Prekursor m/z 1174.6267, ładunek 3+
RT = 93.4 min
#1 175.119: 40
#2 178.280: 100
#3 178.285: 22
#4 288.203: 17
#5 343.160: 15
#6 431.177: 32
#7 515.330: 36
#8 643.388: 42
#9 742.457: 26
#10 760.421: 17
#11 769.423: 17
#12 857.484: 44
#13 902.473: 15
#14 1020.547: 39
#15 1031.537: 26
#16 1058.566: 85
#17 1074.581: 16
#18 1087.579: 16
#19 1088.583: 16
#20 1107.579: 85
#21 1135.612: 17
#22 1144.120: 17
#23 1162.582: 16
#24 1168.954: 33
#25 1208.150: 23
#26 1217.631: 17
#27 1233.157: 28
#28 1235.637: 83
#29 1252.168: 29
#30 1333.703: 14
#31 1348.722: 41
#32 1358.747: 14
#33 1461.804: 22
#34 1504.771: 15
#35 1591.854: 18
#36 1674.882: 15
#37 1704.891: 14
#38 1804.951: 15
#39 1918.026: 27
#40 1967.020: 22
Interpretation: KISVQGTGMGVPSISIYVNELIQSYDVQNLIR
Confidence in the match: 0.90
Other contenders: nothing close
Mods: none | Chemical formula: C156H257N41O49S | Mass error: -0.5 ppm | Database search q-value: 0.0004 | Taxon: Bacillus subtilis | Observed mass: 3520.858 Da
Fragment ions: y1 (175.119), y2 (288.203), int. VNE (343.160), y4 (515.330), y5 (643.388), y6 (742.457), b16-H2O^2+ (769.423), y7 (857.484), b9 (902.473), y8 (1020.547), b11 (1058.566), b21^2+ (1087.579), y9 (1107.579), b22-NH3^2+ (1135.612), b22^2+ (1144.120), p-NH3^3+ (1168.954), b23^2+ (1208.150), y10-H2O (1217.631), y10 (1235.637), y11 (1348.722), y12 (1461.804), y14 (1704.891), y16 (1967.020)

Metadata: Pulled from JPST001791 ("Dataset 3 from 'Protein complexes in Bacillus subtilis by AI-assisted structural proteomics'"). Sampled organism(s): Bacillus subtilis subsp. subtilis str. 168. The sample: strain: 168; material: cells, soluble proteome; treatment: in-cell crosslinking with DSSO; extract: crosslinked peptides enriched by cation exchange and size exclusion chromatography. Proteins were digested with trypsin. Mass spectrometer used: Orbitrap Fusion Lumos.